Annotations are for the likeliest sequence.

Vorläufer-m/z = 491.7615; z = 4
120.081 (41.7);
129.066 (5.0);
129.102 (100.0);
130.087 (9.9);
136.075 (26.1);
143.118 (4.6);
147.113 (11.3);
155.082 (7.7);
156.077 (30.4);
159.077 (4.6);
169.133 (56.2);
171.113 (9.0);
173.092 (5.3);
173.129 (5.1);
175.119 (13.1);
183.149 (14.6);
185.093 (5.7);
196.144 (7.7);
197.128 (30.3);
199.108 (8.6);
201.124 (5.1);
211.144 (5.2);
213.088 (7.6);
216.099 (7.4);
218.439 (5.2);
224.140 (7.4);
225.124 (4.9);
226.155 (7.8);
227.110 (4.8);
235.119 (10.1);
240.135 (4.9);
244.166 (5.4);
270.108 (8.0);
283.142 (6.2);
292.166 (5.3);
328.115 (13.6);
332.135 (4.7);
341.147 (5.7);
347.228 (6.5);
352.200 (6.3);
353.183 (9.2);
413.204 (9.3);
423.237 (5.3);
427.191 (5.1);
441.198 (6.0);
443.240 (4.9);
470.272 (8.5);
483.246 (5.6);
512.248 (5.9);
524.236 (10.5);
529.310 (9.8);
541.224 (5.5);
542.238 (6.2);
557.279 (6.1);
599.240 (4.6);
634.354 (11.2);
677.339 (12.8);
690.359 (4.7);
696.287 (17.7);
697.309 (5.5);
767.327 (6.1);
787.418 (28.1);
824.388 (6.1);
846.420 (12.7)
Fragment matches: y1 (156.077) | y2 (227.110) | y4 (427.191) | y6 (599.240) | y7 (696.287) | y8 (824.388) | b2-H2O (224.140) | b2-NH3 (225.124) | b3-H2O (352.200) | b3-NH3 (353.183) | b4-H2O (423.237) | Imm-Y (136.075)
Peptide matches:
  QLQAYKPTPIKPGDAEAH | 90%
PTMs: none
Theoretical neutral mass: 1963.0163 Da
Mass error: +0.3 ppm
Intensity explained: 17%
Neutral mass: 1963.017 Da
Cleavage: one end was not made by the enzyme
Order not fixed by the main ion series: Q1-I10, G13-D14, A15-E16

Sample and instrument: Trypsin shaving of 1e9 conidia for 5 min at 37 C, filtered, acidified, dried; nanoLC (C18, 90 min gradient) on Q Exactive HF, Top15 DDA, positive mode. Recorded for this sample: material: conidial surface peptides (trypsin shaving); medium: potato dextrose agar. The protein sample was treated with trypsin for digestion. The measurements were made on Q Exactive HF.